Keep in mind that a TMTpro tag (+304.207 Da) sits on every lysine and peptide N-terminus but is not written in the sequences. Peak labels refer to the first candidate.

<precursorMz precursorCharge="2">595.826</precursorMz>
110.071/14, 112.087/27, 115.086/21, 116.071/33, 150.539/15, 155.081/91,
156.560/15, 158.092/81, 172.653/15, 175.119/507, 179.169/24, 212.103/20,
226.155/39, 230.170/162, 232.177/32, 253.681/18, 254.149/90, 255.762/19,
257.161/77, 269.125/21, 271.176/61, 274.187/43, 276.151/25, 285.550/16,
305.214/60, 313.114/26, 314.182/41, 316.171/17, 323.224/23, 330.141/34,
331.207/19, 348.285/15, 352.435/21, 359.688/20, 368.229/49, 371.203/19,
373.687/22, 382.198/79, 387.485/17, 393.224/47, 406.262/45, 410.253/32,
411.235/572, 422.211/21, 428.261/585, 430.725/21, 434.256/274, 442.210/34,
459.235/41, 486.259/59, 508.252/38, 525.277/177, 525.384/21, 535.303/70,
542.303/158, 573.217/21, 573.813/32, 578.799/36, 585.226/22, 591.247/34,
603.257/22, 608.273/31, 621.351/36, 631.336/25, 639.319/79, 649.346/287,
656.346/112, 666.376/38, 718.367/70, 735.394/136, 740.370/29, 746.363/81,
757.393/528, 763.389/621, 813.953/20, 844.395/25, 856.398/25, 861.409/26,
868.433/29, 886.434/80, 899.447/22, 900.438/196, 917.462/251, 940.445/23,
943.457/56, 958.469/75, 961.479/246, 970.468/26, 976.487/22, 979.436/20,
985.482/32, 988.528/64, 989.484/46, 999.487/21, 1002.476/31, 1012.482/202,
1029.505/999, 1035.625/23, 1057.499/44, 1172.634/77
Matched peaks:
  175.119 y1 +R
  274.187 y2 +V
  331.207 y3 +G
  428.261 y4 +P
  542.303 y5 +N
  656.346 y6 +N
  757.393 y7 +T
  434.256 b1 +E
  535.303 b2 +T
  649.346 b3 +N
  763.389 b4 +N
  917.462 b6 +PG
  158.092 y1-NH3
  257.161 y2-NH3
  314.182 y3-NH3
  410.253 y4-H2O
  411.235 y4-NH3
  525.277 y5-NH3
  639.319 y6-NH3
  740.370 y7-NH3
  631.336 b3-H2O
  746.363 b4-NH3
  899.447 b6-H2O
  900.438 b6-NH3
  406.262 a1
  621.351 a3
  735.394 a4
  155.081 int(PG)
  212.103 int(NP)
  254.149 int(PGV)
  269.125 int(NPG)
  330.141 int(TNN)
  112.087 imm(R-NH3)
  305.214 intact tag
Possible peptides: {"ETNNPGVR": "99%"}
Modified residues: only the fixed ones; Molecular formula: C43[13C]7H84N14[15N]2O17; Matched intensity: 60%; Organism: Mus musculus

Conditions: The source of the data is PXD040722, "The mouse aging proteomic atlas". Sample source (organism): Mus musculus. Recorded for this sample: strain: C57BL/6J; genotype: wild type; mixed in run: ages 6, 15, 24 and 30 months. Protease: trypsin. MS used: Orbitrap Fusion Lumos.